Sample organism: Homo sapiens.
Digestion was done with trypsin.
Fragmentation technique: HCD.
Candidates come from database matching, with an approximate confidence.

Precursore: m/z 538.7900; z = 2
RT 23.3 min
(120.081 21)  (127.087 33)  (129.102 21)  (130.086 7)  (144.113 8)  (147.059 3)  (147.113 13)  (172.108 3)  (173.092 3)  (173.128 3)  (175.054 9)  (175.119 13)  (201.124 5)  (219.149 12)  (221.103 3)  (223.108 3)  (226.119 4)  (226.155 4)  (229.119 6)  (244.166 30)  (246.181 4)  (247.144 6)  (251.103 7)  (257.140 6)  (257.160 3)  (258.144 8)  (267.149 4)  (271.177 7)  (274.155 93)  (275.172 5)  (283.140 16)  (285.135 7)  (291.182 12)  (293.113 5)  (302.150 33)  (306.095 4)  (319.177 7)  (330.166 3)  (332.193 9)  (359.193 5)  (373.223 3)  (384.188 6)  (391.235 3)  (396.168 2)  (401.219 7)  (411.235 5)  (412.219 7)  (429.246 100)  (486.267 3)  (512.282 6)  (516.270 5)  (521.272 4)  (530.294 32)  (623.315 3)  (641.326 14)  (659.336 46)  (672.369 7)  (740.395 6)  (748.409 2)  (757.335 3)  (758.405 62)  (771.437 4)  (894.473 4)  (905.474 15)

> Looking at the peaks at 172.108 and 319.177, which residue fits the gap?
That is a gap of 147.069, so it matches phenylalanine (F) (residue mass 147.068).

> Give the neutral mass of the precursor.
That works out to 1075.565 Da: (m/z − 1.00728) × 2.

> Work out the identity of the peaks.
147.113 -> y1 | 275.172 -> y2 | 332.193 -> y3 | 429.246 -> y4 | 530.294 -> y5 | 659.336 -> y6 | 758.405 -> y7 | 905.474 -> y8 | 172.108 -> b1 | 319.177 -> b2 | 129.102 -> y1-H2O | 130.086 -> y1-NH3 | 257.160 -> y2-H2O | 258.144 -> y2-NH3 | 411.235 -> y4-H2O | 412.219 -> y4-NH3 | 512.282 -> y5-H2O | 257.140 -> y5-NH3²⁺ | 641.326 -> y6-H2O | 740.395 -> y7-H2O | 302.150 -> b2-NH3 | 401.219 -> b3-NH3 | 144.113 -> a1 | 291.182 -> a2 | 201.124 -> int VE-CO | 219.149 -> int FV-CO | 229.119 -> int VE | 247.144 -> int FV | 283.140 -> int PGQ | 330.166 -> int VET | 384.188 -> int TPGQ | 120.081 -> imm(F)

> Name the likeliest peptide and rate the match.
[Carbamyl]-KFVETPGQK
Estimated confidence: 99%

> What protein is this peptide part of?
Lupus La protein (SSB, P05455), residues 166 to 174.

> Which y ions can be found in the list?
y1, y2, y3, y4, y5, y6, y7 and y8.